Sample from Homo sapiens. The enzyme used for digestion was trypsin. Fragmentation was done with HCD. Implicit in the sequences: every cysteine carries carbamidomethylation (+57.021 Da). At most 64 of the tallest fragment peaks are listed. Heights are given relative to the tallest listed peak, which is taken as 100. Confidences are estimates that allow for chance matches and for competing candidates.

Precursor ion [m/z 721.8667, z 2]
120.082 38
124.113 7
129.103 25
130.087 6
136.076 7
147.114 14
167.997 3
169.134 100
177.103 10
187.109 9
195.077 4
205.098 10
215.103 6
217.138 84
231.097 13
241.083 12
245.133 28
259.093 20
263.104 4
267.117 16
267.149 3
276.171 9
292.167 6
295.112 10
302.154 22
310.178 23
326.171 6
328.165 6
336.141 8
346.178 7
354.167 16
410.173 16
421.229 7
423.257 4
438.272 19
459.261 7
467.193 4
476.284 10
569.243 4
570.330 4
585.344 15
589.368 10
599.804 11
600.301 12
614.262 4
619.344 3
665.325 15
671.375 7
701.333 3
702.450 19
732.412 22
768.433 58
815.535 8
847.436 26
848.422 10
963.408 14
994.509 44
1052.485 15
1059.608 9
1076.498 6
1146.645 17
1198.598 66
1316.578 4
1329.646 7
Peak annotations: 147.114 y1, 310.178 y2, 438.272 y3, 585.344 y4, 732.412 y5, 847.436 y6, 994.509 y7, 1198.598 y9, 599.804 y9^2+, 1329.646 y10, 665.325 y10^2+, 245.133 b2, 302.154 b3, 129.103 y1-H2O, 130.087 y1-NH3, 292.167 y2-H2O, 217.138 a2, 177.103 internal GF-CO, 205.098 internal GF, 263.104 internal FD, 276.171 internal FK, 336.141 internal MGF, 410.173 internal FFD, 467.193 internal GFFD, 120.082 immonium F, 136.076 immonium Y, 600.301 y9^2+ iso1
Peptide matches:
* LMGFFDFFKYK: 0.99
Mods: none
Monoisotopic mass: 1441.7104 Da
Error: +5.8 ppm
Cleavages seen: 10 of 10
Order taken from the database: none
Probably co-isolated: M[+15.9949]FSDEILLSLTR [z=2] - 295.112 b2, 476.284 y4, 589.368 y5, 702.450 y6, 815.535 y7, 1059.608 y9, 1146.645 y10